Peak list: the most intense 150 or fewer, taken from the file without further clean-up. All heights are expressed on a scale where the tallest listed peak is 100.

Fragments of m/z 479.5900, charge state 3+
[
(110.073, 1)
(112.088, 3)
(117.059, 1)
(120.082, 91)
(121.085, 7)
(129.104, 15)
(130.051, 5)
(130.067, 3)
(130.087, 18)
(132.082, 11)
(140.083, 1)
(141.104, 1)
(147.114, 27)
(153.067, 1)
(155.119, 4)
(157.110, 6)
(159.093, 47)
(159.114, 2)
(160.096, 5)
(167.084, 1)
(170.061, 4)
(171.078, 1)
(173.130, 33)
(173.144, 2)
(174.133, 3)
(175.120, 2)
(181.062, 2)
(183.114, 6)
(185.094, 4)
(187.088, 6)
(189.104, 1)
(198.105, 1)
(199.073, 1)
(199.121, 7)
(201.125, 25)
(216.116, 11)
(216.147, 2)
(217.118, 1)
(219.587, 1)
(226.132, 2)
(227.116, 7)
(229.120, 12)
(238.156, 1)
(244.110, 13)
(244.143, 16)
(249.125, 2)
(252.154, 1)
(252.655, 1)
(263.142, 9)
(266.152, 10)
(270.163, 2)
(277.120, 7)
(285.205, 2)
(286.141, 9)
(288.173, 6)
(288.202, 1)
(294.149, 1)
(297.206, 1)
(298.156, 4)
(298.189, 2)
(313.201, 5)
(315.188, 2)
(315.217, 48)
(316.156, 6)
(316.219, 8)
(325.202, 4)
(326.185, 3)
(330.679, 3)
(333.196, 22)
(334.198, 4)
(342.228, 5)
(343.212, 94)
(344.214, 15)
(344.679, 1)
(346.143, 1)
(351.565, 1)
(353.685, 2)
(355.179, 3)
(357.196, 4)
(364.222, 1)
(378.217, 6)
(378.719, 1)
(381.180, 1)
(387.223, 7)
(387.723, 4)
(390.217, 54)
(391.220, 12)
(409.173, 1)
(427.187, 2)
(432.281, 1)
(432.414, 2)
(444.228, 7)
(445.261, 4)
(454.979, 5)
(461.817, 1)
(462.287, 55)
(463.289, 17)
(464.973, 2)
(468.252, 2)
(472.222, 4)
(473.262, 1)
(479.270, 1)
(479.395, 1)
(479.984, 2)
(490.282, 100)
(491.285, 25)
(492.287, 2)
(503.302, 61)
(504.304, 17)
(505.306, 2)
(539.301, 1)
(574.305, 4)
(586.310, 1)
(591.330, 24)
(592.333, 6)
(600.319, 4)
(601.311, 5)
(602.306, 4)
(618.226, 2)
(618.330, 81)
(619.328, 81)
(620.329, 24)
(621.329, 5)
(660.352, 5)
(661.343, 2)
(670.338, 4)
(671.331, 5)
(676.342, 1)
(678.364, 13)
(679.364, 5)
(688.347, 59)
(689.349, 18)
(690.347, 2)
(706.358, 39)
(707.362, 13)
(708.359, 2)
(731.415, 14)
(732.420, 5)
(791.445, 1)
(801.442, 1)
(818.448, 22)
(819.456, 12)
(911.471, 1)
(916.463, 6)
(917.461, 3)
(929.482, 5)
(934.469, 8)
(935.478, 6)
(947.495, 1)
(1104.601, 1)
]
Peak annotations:
y(1) +K	147.114
y(2) +W	333.196
y(3) +G	390.217
y(4) +L	503.302
y(4)++	252.154
y(5) +D	618.330
y(6) +L	731.415
y(7) +S	818.448
y(8) +E	947.495
b(2) +RS	244.143
b(3) +V	343.212
b(4) +F	490.282
b(5) +E	619.328
b(6) +S	706.358
b(6)++	353.685
b(8) +LD	934.469
y(1)-H2O	129.104
y(1)-NH3	130.087
y(5)-H2O	600.319
y(8)-H2O	929.482
b(2)-H2O	226.132
b(2)-NH3	227.116
b(3)-H2O	325.202
b(3)-NH3	326.185
b(5)-H2O	601.311
b(6)-H2O	688.347
b(6)-H2O++	344.679
b(8)-H2O	916.463
a(2)	216.147
a(3)	315.217
a(4)	462.287
a(5)	591.330
a(6)	678.364
int. SL-CO	173.130
int. SL-H2O	183.114
int. SL	201.125
int. GW-CO	216.116
int. LD	229.120
int. GW	244.110
int. FE-CO	249.125
int. FE	277.120
int. DLG	286.141
int. LGW	357.196
int. DLGW	472.222
immonium R-NH3	112.088
immonium F	120.082
immonium W	159.093
immonium F isotope	121.085
immonium W isotope	160.096
int. SL-CO isotope	174.133
int. GW-CO isotope	217.118
a(3) isotope	316.219
y(2) isotope	334.198
b(3) isotope	344.214
y(3) isotope	391.220
a(4) isotope	463.289
b(4) isotope	491.285
b(4) 2nd isotope	492.287
y(4) isotope	504.304
y(4) 2nd isotope	505.306
a(5) isotope	592.333
b(5) isotope	620.329
b(5) 2nd isotope	621.329
a(6) isotope	679.364
b(6)-H2O isotope	689.349
b(6)-H2O 2nd isotope	690.347
b(6) isotope	707.362
b(6) 2nd isotope	708.359
y(6) isotope	732.420
y(7) isotope	819.456
b(8)-H2O isotope	917.461
b(8) isotope	935.478
Top hit: RSVFESLDLGWK
Certainty: 90%
Other possibilities: none found
Modified residues: none; Formula: C66H101N17O19; Calculated mass: 1435.7460 Da; Protein's organism: Homo sapiens; Neutral mass: 1435.748 Da; Order not fixed by the main ion series: R1-S2

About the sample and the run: Derived from Homo sapiens. Fragmentation type: HCD.